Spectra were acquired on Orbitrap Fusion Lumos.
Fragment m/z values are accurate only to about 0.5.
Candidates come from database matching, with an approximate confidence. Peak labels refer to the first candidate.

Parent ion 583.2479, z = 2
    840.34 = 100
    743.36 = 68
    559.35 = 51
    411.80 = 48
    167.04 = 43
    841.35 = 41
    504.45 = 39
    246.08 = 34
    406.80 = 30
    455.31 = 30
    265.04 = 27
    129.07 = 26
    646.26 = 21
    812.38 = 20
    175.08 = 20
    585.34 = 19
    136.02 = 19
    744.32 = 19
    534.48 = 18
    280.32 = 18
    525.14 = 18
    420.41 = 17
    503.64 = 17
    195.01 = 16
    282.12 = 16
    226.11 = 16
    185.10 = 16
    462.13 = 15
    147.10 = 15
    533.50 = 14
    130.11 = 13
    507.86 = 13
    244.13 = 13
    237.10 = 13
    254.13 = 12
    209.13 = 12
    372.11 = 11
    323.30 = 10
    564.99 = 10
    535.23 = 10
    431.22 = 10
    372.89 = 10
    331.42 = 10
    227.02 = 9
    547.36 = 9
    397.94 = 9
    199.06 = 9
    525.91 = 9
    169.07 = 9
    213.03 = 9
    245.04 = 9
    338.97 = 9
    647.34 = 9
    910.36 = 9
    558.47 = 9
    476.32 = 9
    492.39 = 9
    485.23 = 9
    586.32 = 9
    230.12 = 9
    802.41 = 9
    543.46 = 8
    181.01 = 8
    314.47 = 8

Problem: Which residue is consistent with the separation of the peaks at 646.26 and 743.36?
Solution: A difference of 97.10 is observed; it matches proline (P), residue mass 97.05.

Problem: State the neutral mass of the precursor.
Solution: 1164.481 Da, obtained as 2 × (m/z − 1.00728).

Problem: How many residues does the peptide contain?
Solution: 11 residues.

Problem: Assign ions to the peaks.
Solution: 175.08 -> y1; 246.08 -> y2; 462.13 -> y4; 559.35 -> y5; 280.32 -> y5++; 646.26 -> y6; 743.36 -> y7; 372.11 -> y7++; 910.36 -> y8; 504.45 -> y9++; 812.38 -> y8-H3PO4; 406.80 -> y8-H3PO4++; 647.34 -> y6 iso1; 744.32 -> y7 iso1

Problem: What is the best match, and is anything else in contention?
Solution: ASPS[+79.9663]PSPSEAR
Confidence in the match: 95%

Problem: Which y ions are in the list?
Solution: y1, y2, y4, y5, y6, y7, y8 and y9.